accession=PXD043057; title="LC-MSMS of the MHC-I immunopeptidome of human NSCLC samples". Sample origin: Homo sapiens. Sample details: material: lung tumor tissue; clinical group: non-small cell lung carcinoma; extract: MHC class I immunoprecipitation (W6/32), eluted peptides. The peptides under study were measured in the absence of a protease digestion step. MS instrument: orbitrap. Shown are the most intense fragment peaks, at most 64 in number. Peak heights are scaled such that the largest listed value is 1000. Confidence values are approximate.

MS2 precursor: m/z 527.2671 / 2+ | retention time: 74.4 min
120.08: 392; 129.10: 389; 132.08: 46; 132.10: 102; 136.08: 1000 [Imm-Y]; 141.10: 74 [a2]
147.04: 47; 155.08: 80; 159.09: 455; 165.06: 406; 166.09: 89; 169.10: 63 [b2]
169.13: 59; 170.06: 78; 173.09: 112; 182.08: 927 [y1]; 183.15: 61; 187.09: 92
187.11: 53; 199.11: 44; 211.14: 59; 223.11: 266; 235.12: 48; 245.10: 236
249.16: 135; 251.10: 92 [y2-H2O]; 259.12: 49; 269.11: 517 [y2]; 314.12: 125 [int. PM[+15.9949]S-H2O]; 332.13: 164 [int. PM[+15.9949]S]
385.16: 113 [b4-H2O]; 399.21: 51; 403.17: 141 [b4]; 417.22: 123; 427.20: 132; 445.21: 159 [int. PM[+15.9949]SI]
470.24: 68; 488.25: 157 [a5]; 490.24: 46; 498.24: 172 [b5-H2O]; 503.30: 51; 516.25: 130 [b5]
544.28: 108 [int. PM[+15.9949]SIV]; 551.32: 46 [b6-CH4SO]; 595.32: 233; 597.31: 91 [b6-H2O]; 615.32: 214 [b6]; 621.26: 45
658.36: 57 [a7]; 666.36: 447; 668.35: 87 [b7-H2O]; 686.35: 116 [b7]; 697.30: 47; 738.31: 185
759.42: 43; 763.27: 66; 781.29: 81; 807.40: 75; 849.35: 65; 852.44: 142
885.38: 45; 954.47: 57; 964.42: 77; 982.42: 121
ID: APM[+15.9949]SIVAVSY
Assignment confidence: 0.99
Alternative assignments: none in contention
Share of listed intensity explained: 45%
Backbone bonds with an ion: 7 of 9
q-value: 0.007
Protein match: fMet-Leu-Phe receptor (FPR1, P21462)
Position in protein: 212-221
Order taken from the database: A1-P2, M3-S4